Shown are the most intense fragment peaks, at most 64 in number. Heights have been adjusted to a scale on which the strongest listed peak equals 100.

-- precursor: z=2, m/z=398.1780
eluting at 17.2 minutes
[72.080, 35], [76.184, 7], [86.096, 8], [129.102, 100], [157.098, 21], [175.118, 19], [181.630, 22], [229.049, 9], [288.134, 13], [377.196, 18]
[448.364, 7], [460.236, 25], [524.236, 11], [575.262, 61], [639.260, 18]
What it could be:
1. VGMDSMR	0.85
Modified residues: none; Chemical formula: C30H54N10O11S2; Calculated monoisotopic mass: 794.3415 Da; Backbone bonds with an ion: 3 of 6; Neutral mass: 794.341 Da
Labelled peaks: 72.080 (imm. V) | 129.102 (a2) | 157.098 (b2) | 175.118 (y1) | 288.134 (b3) | 639.260 (y5)

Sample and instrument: The sample comes from Arabidopsis thaliana. Conditions of this sample: genotype: DCS3 overexpression (HA tag); treatment: immunoprecipitation bait DCS3 (HA tag). Proteins were cut into peptides with trypsin. The mass spectrometer used was Orbitrap Fusion, with HCD as the fragmentation method.